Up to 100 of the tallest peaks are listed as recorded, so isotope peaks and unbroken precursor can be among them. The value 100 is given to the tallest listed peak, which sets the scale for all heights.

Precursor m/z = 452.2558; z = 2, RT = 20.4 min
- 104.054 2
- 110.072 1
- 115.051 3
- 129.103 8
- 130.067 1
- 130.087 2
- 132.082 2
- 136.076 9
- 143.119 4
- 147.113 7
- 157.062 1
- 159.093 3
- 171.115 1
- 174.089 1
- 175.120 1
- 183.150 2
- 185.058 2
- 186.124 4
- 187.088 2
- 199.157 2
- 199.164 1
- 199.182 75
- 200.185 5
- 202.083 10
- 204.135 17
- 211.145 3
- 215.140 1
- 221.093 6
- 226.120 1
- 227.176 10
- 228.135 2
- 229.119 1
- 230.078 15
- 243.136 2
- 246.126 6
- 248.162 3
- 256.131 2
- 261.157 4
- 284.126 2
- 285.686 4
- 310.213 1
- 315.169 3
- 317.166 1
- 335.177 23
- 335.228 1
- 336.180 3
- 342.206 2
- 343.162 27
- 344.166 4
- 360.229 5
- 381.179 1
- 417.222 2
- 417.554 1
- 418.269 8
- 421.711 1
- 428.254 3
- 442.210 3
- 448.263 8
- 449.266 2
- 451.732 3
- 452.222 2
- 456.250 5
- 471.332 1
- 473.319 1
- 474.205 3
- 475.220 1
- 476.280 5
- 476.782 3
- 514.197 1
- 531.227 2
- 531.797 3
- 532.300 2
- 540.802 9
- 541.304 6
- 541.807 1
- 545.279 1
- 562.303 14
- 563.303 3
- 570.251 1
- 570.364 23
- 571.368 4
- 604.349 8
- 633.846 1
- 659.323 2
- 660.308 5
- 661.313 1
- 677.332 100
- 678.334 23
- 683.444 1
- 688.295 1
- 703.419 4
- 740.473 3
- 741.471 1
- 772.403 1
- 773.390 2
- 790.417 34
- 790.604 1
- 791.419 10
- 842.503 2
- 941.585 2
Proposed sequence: LIDNLMGK
How sure: firm, 99%
Mods: none
Chemical formula: C39H70N10O12S
Theoretical neutral mass: 902.4895 Da
Share of listed intensity explained: 69%
Backbone bonds with an ion: 7 of 7
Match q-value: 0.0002
From protein: CO-methylating acetyl-CoA synthase (DEACI_1304, A0A8S0WGF2)
Protein positions: 169-176
Organism: Acididesulfobacillus acetoxydans
Neutral mass: 902.497 Da
Order not shown by the fragments: none
What each peak is:
104.05,M immonium
129.10,y1-H2O
130.09,y1-NH3
147.11,y1
186.12,y2-H2O
199.18,a2
200.19,a2 isotope
202.08,internal DN-CO
204.14,y2
227.18,b2
228.14,internal NL
229.12,internal ID
230.08,internal DN
317.17,y3-H2O
335.18,y3
336.18,y3 isotope
342.21,b3
343.16,internal IDN
344.17,internal IDN isotope
428.25,a4
448.26,y4
449.27,y4 isotope
456.25,b4
474.21,internal DNLM
545.28,y5-NH3
562.30,y5
563.30,y5 isotope
659.32,y6-H2O
660.31,y6-NH3
661.31,y6-NH3 isotope
677.33,y6
678.33,y6 isotope
772.40,y7-H2O
773.39,y7-NH3
790.42,y7
791.42,y7 isotope

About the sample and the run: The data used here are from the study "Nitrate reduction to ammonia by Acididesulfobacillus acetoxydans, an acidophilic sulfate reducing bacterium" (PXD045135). Sample species: Acididesulfobacillus acetoxydans. Conditions of this sample: strain: DSM 29876; material: cells; medium: anoxic basal medium with glycerol and yeast extract; time: mid-exponential phase; treatment: nitrate as electron acceptor (20 mM nitrate). The digest was prepared with trypsin. For these measurements the instrument was Orbitrap Exploris 480 and fragmentation was done by HCD.